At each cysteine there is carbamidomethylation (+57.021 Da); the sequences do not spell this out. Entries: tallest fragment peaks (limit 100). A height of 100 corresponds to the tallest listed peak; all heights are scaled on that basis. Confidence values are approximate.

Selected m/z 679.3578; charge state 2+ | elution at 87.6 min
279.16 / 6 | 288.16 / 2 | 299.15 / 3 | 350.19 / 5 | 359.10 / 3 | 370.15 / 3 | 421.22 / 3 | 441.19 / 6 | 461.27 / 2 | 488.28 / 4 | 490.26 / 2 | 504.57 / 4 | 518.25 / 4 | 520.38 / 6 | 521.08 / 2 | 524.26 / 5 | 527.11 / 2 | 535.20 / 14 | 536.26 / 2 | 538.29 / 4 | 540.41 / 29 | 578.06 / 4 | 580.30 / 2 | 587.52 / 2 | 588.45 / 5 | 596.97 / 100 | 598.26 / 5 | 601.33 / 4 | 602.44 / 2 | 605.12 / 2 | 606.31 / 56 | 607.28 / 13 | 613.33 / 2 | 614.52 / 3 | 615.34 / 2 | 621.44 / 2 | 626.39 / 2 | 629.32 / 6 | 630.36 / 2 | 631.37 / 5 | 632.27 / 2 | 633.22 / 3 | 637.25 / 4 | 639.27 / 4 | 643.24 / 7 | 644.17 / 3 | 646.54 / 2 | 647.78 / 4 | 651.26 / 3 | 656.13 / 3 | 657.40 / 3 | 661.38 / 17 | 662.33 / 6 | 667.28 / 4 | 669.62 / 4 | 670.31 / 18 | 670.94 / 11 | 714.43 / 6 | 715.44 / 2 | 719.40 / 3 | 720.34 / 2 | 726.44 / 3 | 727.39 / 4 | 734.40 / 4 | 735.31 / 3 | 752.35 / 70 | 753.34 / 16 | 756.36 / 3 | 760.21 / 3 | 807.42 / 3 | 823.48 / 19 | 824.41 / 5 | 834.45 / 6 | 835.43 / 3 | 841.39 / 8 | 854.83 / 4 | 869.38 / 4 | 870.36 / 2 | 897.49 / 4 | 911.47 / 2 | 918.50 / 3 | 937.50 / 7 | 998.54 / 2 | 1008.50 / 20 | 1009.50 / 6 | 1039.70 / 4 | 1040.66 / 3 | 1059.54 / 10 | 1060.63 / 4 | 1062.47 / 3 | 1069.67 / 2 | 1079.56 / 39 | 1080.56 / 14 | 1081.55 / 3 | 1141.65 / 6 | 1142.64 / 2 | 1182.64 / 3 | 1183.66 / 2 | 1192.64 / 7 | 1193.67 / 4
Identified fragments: 279.16 y2 +LF, 350.19 y3 +A, 421.22 y4 +A, 535.20 y5 +N, 606.31 y6 +A, 719.40 y7 +I, 834.45 y8 +D, 1059.54 y10 +PQ, 299.15 b3 +LGQ, 524.26 b5 +PQ, 639.27 b6 +D, 752.35 b7 +I, 823.48 b8 +A, 937.50 b9 +N, 1008.50 b10 +A, 1079.56 b11 +A, 1192.64 b12 +L, 518.25 y5-NH3, 734.40 b7-H2O, 1062.47 b11-NH3, 670.31 prec-H2O 2+, 536.26 y5 isotope, 607.28 y6 isotope, 720.34 y7 isotope, 753.34 b7 isotope, 824.41 b8 isotope, 835.43 y8 isotope, 1009.50 b10 isotope, 1060.63 y10 isotope, 1080.56 b11 isotope, 1193.67 b12 isotope
Proposed sequence: LGQPQDIANAALF
Certainty: very strong
Could also be: none in contention
Modified residues: none; Protein match: 7alpha-hydroxysteroid dehydrogenase (hdhA, P0AET9); Precursor neutral mass: 1356.701 Da; Specificity: one end was not made by the enzyme; Residues whose order the peaks leave open: L1-Q3, P4-Q5

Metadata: The sample under study is from Escherichia coli. Sample details: method: C18 nanoLC, Orbitrap Fusion Lumos, positive mode, DDA CID. The proteins were cleaved with trypsin. For these spectra the fragmentation method was CID. Fragment masses are of low resolution, good to about 0.5 m/z.